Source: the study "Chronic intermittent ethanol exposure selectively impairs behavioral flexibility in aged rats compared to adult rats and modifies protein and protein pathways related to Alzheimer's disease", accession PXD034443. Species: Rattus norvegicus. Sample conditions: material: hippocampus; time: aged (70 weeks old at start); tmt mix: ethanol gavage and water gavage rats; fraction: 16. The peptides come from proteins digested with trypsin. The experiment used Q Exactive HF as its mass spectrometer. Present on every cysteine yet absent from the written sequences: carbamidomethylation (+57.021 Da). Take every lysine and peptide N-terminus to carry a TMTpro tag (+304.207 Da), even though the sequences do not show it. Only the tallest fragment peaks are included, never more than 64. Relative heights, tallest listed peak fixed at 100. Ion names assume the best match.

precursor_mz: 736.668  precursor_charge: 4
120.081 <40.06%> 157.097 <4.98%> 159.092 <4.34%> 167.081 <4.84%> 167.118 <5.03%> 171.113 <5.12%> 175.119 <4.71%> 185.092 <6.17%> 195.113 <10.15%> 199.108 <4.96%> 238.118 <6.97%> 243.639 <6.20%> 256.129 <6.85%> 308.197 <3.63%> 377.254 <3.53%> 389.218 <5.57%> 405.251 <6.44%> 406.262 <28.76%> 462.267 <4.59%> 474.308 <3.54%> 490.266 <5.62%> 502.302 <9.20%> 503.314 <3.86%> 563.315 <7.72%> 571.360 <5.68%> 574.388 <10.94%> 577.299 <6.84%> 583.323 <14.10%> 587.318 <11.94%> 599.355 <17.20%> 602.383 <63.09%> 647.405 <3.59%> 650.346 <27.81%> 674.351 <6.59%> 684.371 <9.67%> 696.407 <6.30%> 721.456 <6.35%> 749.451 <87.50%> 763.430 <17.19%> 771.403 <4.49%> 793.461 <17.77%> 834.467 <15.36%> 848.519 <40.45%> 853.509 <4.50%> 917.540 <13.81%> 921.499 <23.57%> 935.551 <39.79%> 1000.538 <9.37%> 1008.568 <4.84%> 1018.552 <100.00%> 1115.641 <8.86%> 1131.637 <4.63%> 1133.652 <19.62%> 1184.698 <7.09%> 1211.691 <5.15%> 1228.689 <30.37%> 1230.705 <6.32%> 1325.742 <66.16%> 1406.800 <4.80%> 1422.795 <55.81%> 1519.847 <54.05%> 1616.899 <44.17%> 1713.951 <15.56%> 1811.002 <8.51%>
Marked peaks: y1 = 175.12, y4 = 462.27, y5 = 563.32, y6 = 650.35, y7 = 763.43, y8 = 834.47, y9 = 921.50, y10 = 1018.55, y11 = 1131.64, y12 = 1228.69, y13 = 1325.74, y14 = 1422.80, y15 = 1519.85, y16 = 1616.90, y17 = 1713.95, y18 = 1811.00, b1 = 406.26, b2 = 503.31, b3 = 602.38, b4 = 749.45, b5 = 848.52, b6 = 935.55, b8 = 1133.65, b9 = 1230.71, y10-H2O = 1000.54, b6-H2O = 917.54, b8-H2O = 1115.64, b11-H2O = 1406.80, a3 = 574.39, a4 = 721.46, int SP-CO = 157.10, int SP-H2O = 167.08, int PP-CO = 167.12, int PT-CO = 171.11, int SP = 185.09, int PP = 195.11, int PT = 199.11, int PSA-H2O = 238.12, int PSA = 256.13, int PPL = 308.20, int PPPP = 389.22, int PPPL = 405.25, int PTPPP = 490.27, int PPPPL = 502.30, int PPPPPP = 583.32, int PTPPPP = 587.32, int PPPPPL = 599.36, imm(F) = 120.08
Sequence: TPVFVSPTPPPPPPPLPSALSTSSLR
Assignment confidence: 0.99
Molecular formula: C131[13C]7H220N30[15N]2O38
Calculated mass: 2942.6442 Da
Intensity explained: 91%
Protein: Actin-binding protein WASF1 (Wasf1, Q5BJU7)
Location: 316-341
Species: Rattus norvegicus
Observed mass: 2942.643 Da
Residues whose order the peaks leave open: P7-T8, S23-L25